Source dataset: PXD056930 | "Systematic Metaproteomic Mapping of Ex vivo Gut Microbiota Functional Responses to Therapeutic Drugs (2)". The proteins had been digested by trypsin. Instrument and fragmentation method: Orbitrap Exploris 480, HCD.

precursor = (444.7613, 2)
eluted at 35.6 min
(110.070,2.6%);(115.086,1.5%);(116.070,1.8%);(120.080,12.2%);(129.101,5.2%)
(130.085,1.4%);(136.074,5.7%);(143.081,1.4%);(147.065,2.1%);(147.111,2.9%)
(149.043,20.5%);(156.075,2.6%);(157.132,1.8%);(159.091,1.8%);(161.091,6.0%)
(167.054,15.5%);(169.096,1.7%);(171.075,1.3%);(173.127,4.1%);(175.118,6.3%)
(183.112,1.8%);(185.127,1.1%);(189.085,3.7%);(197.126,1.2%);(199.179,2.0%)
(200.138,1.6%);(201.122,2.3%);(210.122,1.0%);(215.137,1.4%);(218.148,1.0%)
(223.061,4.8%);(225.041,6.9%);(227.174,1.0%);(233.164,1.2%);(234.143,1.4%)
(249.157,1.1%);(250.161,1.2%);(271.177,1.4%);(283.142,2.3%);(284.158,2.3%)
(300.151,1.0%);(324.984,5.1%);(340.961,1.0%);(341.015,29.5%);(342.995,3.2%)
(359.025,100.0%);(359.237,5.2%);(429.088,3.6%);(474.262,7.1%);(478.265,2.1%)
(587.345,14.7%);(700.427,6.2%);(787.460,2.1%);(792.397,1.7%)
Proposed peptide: TSILDAIR
Probability: 75%
Competing matches: TSLLDAIR [25%]
The I/L forms fit the peaks equally well.
Measured neutral mass: 887.508 Da
Matched peaks, assuming the first: y1 at 175.118, y3 at 359.237, y4 at 474.262, y5 at 587.345, y6 at 700.427, y7 at 787.460, b2 at 189.085, y2-NH3 at 271.177, b2-H2O at 171.075, b3-H2O at 284.158, a2 at 161.091